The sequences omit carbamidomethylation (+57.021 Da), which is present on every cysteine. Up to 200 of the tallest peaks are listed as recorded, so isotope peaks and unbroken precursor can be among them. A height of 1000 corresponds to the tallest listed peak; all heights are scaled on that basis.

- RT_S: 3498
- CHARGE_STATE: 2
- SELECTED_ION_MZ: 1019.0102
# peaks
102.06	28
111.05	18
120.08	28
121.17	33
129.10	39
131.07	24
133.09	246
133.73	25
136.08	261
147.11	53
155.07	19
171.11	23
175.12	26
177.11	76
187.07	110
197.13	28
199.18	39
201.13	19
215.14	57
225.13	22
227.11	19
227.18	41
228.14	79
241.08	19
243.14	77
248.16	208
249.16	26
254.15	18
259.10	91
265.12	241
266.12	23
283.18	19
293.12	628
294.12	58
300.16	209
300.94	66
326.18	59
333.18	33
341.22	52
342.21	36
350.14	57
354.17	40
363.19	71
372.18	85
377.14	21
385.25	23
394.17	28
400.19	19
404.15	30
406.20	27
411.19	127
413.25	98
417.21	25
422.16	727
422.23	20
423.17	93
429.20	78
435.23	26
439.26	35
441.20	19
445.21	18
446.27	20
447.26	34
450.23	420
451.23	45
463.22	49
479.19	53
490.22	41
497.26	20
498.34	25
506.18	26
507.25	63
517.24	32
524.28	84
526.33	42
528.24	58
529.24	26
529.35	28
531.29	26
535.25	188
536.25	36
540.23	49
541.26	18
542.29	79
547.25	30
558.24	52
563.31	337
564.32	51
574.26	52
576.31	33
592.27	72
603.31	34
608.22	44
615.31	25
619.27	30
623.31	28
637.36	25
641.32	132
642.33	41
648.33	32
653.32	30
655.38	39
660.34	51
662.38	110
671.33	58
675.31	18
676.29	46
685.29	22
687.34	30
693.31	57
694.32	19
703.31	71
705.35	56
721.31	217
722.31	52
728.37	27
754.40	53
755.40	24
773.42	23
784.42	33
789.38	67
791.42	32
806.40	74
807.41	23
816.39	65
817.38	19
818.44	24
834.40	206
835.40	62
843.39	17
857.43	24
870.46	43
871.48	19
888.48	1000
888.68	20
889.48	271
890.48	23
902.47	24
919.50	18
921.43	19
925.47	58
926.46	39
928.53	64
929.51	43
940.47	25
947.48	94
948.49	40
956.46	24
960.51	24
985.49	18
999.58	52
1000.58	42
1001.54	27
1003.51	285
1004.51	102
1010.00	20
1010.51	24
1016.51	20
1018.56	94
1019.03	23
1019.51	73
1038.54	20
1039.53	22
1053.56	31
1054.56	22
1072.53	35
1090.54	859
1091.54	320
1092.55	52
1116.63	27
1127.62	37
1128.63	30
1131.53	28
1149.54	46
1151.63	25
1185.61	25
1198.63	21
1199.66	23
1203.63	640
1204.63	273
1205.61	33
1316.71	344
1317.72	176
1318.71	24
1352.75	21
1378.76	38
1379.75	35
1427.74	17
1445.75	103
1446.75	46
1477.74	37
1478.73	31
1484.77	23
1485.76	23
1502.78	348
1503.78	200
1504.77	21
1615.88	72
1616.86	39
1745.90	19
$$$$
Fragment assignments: 102.06 = imm(E) | 129.10 = y1-18 | 136.08 = imm(Y) | 147.11 = y1 | 171.11 = internal LG | 187.07 = internal GE | 199.18 = internal LL-28 | 201.13 = internal LS | 215.14 = internal EL-28 | 225.13 = internal EL-18 | 227.11 = internal PE | 227.18 = internal LL | 241.08 = internal EE-18 | 243.14 = internal EL | 248.16 = y2 | 259.10 = internal EE | 265.12 = a2 | 266.12 = a2 isotope | 293.12 = b2 | 294.12 = b2 isotope | 300.16 = internal ELG | 326.18 = internal PEV | 342.21 = internal EVI | 354.17 = internal EEL-18 | 363.19 = y3 | 372.18 = internal EEL | 394.17 = a3 | 404.15 = b3-18 | 413.25 = internal LGEL | 422.16 = b3 | 423.17 = b3 isotope | 429.20 = internal EELG | 439.26 = internal PEVI | 450.23 = y4 | 451.23 = y4 isotope | 507.25 = a4 | 517.24 = b4-18 | 535.25 = b4 | 536.25 = b4 isotope | 563.31 = y5 | 564.32 = y5 isotope | 574.26 = b5-18 | 592.27 = b5 | 641.32 = internal PEVISD | 642.33 = internal PEVISD isotope | 662.38 = y6 | 693.31 = a6 | 694.32 = a6 isotope | 703.31 = b6-18 | 721.31 = b6 | 722.31 = b6 isotope | 773.42 = y7-18 | 791.42 = y7 | 806.40 = a7 | 807.41 = a7 isotope | 816.39 = b7-18 | 817.38 = b7-18 isotope | 834.40 = b7 | 835.40 = b7 isotope | 870.46 = y8-18 | 888.48 = y8 | 889.48 = y8 isotope | 890.48 = y8 2nd isotope | 947.48 = b8 | 948.49 = b8 isotope | 985.49 = y9-18 | 1003.51 = y9 | 1004.51 = y9 isotope | 1010.00 = precursor-18^2+ | 1010.51 = precursor-18^2+ isotope | 1016.51 = b9-18 | 1072.53 = y10-18 | 1090.54 = y10 | 1091.54 = y10 isotope | 1092.55 = y10 2nd isotope | 1131.53 = b10-18 | 1149.54 = b10 | 1185.61 = y11-18 | 1203.63 = y11 | 1204.63 = y11 isotope | 1316.71 = y12 | 1317.72 = y12 isotope | 1427.74 = y13-18 | 1445.75 = y13 | 1446.75 = y13 isotope | 1484.77 = y14-18 | 1485.76 = y14-17 | 1502.78 = y14 | 1503.78 = y14 isotope | 1615.88 = y15
Match: YEELGELLSDPEVISDTK (confidence 0.99)
Error: +10.8 ppm | Share of listed intensity explained: 74% | Bond coverage: 16 of 17 | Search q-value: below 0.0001 | Measured neutral mass: 2036.006 Da | Order taken from the database: Y1-E2

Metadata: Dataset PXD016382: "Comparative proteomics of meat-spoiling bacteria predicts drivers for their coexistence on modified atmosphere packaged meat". Recorded for this sample: material: bacterial cells; medium: meat simulation medium; time: exponential growth phase. The peptides result from digestion with trypsin. MS2 spectra: HCD, acquired on Q Exactive HF-X.